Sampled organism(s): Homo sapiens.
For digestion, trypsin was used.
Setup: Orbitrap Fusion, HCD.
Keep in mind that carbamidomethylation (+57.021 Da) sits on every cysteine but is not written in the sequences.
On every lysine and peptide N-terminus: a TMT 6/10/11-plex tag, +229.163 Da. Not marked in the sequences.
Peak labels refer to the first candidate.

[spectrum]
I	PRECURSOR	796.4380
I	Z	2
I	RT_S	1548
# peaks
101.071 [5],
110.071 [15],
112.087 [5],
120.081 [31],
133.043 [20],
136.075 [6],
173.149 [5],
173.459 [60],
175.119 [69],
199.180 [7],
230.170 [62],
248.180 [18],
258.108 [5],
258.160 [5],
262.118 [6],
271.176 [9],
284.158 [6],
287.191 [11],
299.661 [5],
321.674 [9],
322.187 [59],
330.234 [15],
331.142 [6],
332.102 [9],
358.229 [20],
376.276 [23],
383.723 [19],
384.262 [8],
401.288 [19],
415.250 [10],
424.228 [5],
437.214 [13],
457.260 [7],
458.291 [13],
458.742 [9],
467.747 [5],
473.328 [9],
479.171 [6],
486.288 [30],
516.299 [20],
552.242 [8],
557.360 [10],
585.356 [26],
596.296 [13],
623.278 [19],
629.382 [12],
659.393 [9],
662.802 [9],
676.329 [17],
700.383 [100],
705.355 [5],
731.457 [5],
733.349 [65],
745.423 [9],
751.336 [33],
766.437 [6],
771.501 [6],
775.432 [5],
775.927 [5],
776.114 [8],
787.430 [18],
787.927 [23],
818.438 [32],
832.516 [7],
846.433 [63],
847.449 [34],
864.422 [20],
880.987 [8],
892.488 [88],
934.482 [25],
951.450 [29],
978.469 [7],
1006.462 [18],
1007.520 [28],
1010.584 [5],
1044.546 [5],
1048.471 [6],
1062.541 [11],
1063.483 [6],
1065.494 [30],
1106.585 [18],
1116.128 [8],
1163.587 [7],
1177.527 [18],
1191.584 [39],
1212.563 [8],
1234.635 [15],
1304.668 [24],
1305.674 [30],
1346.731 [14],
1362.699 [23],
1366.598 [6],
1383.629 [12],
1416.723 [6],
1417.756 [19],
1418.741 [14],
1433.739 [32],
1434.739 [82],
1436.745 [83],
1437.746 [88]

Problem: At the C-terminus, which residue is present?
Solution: Arginine (R)

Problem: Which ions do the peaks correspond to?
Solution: y(1) +R = 175.12, y(3) +LI = 401.29, y(6) +SQE = 745.42, y(7) +F = 892.49, y(8) +D = 1007.52, y(9) +V = 1106.59, y(10) +Q = 1234.64, y(11) +A = 1305.67, b(1) +G = 287.19, b(2) +A = 358.23, b(3) +Q = 486.29, b(4) +V = 585.36, b(5) +D = 700.38, b(6) +F = 847.45, b(7) +S = 934.48, b(8) +Q = 1062.54, b(9) +E = 1191.58, b(10) +L = 1304.67, b(11) +I = 1417.76, y(2)-NH3 = 271.18, y(3)-NH3 = 384.26, a(2) = 330.23, a(3) = 458.29, a(4) = 557.36, a(9) = 1163.59, prec-H2O^2 = 787.43, prec-NH3^2 = 787.93, Imm-Q = 101.07, Imm-R-NH3 = 112.09, Imm-F = 120.08, cleaved tag = 230.17

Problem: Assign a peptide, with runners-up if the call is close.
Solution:
1. GAQVDFSQELIR (near certain)

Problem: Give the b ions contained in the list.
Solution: b1, b2, b3, b4, b5, b6, b7, b8, b9, b10 and b11.